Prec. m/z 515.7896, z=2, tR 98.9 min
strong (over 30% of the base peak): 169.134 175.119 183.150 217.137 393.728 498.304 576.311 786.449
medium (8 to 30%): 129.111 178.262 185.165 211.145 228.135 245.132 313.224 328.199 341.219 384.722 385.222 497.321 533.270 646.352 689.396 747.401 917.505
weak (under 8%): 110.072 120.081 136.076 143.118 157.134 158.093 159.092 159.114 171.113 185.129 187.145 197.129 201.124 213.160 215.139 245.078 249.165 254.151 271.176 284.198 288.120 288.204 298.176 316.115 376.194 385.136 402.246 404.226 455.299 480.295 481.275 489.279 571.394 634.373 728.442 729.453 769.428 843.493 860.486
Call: LMPLSLSNR
ID confidence: 99%
Next best: none in contention
Theoretical neutral mass: 1029.5641 Da; Precursor mass error: +0.5 ppm; Organism: Rhizobium etli; Observed mass: 1029.565 Da
Explained peaks: 175.119 y1; 376.194 y3; 489.279 y4; 576.311 y5; 689.396 y6; 786.449 y7; 393.728 y7(2+); 245.132 b2; 158.093 y1-NH3; 769.428 y7-NH3; 384.722 y7-H2O(2+); 217.137 a2; 183.150 internal PL-CO; 201.124 internal LS; 211.145 internal PL; 298.176 internal PLS

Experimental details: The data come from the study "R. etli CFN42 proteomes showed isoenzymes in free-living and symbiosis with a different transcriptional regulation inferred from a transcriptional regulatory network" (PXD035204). Derived from Rhizobium etli CFN 42. The sample: strain: CFN42; material: free-living cells; setting: free-living culture; time: 6 h growth; medium: minimal medium with ammonium chloride and succinate. Enzymatic digestion was performed using trypsin. Fragmentation by HCD; spectra measured on LTQ.